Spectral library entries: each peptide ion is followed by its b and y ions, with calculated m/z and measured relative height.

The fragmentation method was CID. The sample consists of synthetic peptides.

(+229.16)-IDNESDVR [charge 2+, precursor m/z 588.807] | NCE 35
	175.119,30 y1
	274.187,629 y2
	343.254,10 b1
	458.281,100 b2
	476.246,30 y4
	572.324,10 b3
	701.367,50 b4
	719.332,80 y6
	788.399,10 b5
	834.359,20 y7
	903.426,999 b6
	1002.494,30 b7

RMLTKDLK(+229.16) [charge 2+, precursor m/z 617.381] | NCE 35
	251.644,20 b4++
	288.149,10 b2
	315.691,30 b5++
	366.744,10 y4++
	373.205,40 b6++
	376.276,999 y1
	401.233,190 b3
	417.268,60 y5++
	429.747,120 b7++
	489.360,80 y2
	502.281,100 b4
	539.331,190 y7++
	604.387,120 y3
	630.376,40 b5
	732.482,80 y4
	745.403,50 b6
	833.529,80 y5
	858.487,50 b7
	1077.654,140 y7

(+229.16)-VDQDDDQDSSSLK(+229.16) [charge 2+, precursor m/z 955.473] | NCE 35
	329.239,80 b1
	376.276,210 y1
	444.266,509 b2
	489.360,80 y2
	572.324,80 b3
	576.392,110 y3
	663.424,80 y4
	687.351,509 b4
	733.844,20 y11++
	750.456,999 y5
	802.378,609 b5
	865.483,90 y6
	917.405,679 b6
	993.541,470 y7
	1045.464,80 b7
	1108.568,470 y8
	1160.490,719 b8
	1223.595,400 y9
	1247.522,40 b9
	1334.555,50 b10
	1338.622,90 y10
	1421.587,40 b11
	1466.681,190 y11
	1534.671,110 b12
	1581.708,120 y12

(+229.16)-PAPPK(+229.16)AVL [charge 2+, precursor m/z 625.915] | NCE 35
	231.170,20 y2
	327.223,20 b1
	398.260,609 b2
	427.289,90 y6++
	462.808,10 y7++
	475.315,130 b5++
	495.313,130 b3
	510.834,539 b6++
	560.368,759 b7++
	592.366,20 b4
	659.465,40 y4
	756.518,100 y5
	853.571,999 y6
	924.608,80 y7
	1020.661,20 b6

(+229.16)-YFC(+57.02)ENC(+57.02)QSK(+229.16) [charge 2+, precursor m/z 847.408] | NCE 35
	376.276,260 y1
	393.234,559 b1
	463.308,370 y2
	540.302,370 b2
	591.366,200 y3
	651.294,10 y8++
	700.333,220 b3
	751.397,320 y4
	829.375,669 b4
	865.440,629 y5
	943.418,240 b5
	994.482,280 y6
	1103.449,140 b6
	1154.513,739 y7
	1231.507,330 b7
	1301.582,999 y8
	1318.539,270 b8

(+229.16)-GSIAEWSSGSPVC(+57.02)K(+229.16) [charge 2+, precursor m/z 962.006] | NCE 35
	287.192,30 b1
	374.224,200 b2
	376.276,180 y1
	487.308,290 b3
	536.306,430 y2
	558.345,350 b4
	635.375,40 y3
	687.387,969 b5
	732.428,999 y4
	819.460,190 y5
	873.467,549 b6
	876.481,390 y6
	1047.531,160 b8
	1050.545,649 y8
	1104.552,150 b9
	1191.584,500 b10
	1236.624,629 y9
	1288.637,10 b11
	1365.667,250 y10
	1387.706,220 b12
	1436.704,280 y11
	1547.736,90 b13
	1549.788,90 y12
	1636.820,40 y13